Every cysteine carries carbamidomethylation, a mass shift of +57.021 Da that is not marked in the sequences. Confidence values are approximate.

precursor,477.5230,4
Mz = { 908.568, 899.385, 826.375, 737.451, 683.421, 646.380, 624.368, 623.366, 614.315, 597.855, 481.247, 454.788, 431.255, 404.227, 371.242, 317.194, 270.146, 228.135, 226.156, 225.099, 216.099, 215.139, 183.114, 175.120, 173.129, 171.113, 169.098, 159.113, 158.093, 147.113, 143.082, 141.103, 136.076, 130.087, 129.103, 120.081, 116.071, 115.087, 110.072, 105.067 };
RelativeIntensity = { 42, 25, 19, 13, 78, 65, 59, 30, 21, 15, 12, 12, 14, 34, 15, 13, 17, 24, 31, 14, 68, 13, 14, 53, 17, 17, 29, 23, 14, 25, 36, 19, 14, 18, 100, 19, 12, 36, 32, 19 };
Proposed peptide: AASTVSVPATNPKPSKPVR
Estimated confidence: probable
Other candidates: none found
Mods: none | Formula: C83H143N25O26 | Mass error: -0.4 ppm | Intensity explained: 35% | Bonds covered: 7 of 18 | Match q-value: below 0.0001 | Protein: Oxysterol binding protein (NCU10715, V5ILF2) | Taxon: Neurospora crassa
Interpreted peaks:
  175.120 y1
  371.242 y3
  683.421 y6
  908.568 y8
  454.788 y8²⁺
  597.855 y11²⁺
  646.380 y12²⁺
  431.255 y12³⁺
  143.082 b2
  158.093 y1-NH3
  115.087 a2
  270.146 PAT internal

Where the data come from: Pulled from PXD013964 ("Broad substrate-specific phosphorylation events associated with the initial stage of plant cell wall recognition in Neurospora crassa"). The sample was prepared from Neurospora crassa. Digestion enzyme: trypsin. Instrument used: Q Exactive.